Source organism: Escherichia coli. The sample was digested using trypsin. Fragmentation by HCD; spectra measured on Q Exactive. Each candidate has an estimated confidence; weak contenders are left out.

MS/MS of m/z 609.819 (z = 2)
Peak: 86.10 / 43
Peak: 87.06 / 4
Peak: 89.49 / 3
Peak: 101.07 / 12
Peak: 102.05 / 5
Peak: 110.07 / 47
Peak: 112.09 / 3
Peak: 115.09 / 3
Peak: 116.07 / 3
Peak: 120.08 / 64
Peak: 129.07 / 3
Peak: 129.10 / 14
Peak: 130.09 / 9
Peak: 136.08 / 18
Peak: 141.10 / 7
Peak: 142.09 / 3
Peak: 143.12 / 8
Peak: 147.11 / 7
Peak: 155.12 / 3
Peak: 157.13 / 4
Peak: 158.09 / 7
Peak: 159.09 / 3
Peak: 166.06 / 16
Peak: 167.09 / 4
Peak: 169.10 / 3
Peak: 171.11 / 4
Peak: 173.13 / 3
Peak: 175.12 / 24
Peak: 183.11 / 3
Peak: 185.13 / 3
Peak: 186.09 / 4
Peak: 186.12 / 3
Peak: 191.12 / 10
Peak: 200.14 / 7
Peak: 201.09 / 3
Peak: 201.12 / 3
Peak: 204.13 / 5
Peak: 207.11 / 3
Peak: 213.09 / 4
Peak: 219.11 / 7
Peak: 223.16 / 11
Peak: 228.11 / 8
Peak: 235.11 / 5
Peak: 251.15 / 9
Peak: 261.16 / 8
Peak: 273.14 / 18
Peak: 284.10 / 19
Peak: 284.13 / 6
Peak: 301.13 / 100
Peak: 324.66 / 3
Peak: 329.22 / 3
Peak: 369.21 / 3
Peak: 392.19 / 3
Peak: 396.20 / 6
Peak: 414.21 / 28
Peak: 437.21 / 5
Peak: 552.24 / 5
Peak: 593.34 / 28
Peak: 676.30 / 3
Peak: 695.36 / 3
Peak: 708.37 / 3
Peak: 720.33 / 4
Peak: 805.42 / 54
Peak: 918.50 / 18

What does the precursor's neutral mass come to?
1217.623 Da, the result of (m/z minus 1.00728) times 2.

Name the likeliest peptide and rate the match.
YHLPDAISFR
Estimated probability: 99%

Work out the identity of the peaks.
b2 301.13
imm(F) 120.08
y7 805.42
imm(H) 110.07
imm(L/I) 86.10
b3 414.21
y5 593.34
y1 175.12
imm(Y) 136.08
y8 918.50
a2 273.14
HL-28 internal 223.16
HL internal 251.15
y1-17 158.09
PDA internal 284.13
b3-18 396.20
SF internal 235.11
AI-28 internal 157.13
PD internal 213.09
y6 708.37
IS-18 internal 183.11
IS internal 201.12
SF-28 internal 207.11
imm(R-17) 112.09
IS-28 internal 173.13
y3-17 392.19
AI internal 185.13

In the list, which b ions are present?
b2 and b3.